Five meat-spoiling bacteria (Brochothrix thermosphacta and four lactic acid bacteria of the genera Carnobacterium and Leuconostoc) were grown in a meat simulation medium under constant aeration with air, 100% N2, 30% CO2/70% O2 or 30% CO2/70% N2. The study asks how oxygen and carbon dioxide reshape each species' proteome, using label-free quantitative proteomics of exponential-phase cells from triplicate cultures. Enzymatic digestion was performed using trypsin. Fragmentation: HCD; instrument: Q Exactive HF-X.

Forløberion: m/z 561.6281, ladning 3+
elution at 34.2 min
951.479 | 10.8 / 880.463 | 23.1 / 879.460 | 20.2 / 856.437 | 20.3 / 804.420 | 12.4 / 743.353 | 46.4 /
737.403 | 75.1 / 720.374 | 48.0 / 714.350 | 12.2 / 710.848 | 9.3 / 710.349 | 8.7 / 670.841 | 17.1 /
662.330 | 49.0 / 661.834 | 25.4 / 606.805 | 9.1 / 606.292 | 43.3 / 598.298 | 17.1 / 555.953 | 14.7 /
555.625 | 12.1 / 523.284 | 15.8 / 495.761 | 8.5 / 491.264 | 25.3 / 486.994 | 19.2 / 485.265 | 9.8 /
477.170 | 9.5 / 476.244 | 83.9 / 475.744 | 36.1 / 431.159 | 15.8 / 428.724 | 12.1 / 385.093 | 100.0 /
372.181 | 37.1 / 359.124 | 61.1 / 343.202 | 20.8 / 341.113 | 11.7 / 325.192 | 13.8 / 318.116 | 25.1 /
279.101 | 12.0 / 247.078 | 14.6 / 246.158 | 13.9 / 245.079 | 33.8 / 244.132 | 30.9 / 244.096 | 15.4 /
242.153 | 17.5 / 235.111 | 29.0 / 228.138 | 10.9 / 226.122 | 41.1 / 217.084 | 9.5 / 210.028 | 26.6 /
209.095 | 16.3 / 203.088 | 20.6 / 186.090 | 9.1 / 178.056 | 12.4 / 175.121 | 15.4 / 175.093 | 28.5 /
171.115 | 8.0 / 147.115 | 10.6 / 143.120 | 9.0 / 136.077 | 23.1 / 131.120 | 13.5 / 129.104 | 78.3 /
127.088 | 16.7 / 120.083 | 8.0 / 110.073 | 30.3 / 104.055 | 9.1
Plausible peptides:
1) DKVQQDILHDTQSR (prob. 0.99)
Mods: none; Chemical formula: C69H115N23O26; Error: +14.3 ppm; Backbone bonds with an ion: 10 of 13; Neutral mass: 1681.862 Da
Explained peaks: 110.073: immonium H, 175.121: y(1), 226.122: b(2)-H2O, 244.132: b(2), 325.192: b(3)-H2O, 343.202: b(3), 372.181: y(6)²⁺, 428.724: y(7)²⁺, 485.265: y(8)²⁺, 491.264: y(4), 523.284: y(13)³⁺, 555.625: p-H2O³⁺, 555.953: p-NH3³⁺, 598.298: y(10)-NH3²⁺, 606.292: y(5), 606.805: y(10)²⁺, 661.834: y(11)-H2O²⁺, 662.330: y(11)-NH3²⁺, 670.841: y(11)²⁺, 714.350: b(6), 720.374: y(12)²⁺, 743.353: y(6), 856.437: y(7)